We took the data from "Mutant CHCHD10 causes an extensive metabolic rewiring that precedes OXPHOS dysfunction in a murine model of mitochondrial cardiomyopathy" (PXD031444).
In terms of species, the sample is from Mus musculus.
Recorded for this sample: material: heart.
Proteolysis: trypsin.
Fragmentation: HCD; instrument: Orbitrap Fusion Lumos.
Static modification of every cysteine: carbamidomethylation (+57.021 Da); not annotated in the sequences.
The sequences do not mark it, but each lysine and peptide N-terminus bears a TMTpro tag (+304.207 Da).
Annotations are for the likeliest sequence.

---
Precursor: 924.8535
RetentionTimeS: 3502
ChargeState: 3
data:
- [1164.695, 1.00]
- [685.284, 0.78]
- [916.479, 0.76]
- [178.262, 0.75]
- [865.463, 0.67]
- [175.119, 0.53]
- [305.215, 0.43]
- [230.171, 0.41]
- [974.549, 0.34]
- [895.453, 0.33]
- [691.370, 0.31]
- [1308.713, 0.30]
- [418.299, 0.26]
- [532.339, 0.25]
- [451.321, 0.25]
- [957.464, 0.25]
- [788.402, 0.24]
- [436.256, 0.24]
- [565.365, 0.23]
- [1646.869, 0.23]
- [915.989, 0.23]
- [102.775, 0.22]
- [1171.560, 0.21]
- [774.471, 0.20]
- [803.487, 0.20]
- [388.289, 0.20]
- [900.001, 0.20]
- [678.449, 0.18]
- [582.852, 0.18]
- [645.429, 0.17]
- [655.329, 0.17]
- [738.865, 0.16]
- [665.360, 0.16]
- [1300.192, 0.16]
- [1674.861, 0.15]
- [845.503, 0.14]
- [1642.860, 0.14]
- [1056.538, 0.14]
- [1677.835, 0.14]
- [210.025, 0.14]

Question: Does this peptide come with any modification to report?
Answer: None to report.

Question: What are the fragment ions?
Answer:
y1	175.119
y6	655.329
y8	865.463
y13(2+)	900.001
b1	418.299
b2	532.339
b3	645.429
b4	774.471
b5	845.503
b6	974.549
whole tag	305.215

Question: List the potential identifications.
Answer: INLEAEPQEFKPIGTAHNR - 99%

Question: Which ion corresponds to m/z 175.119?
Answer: Ion: y1. m/z: 175.119. Corresponds to the last residue (R), charge 1+.

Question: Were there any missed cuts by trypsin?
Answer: The peptide contains none.

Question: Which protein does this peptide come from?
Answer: PDZ and LIM domain protein 3 (Pdlim3, O70209), residues 103 to 121.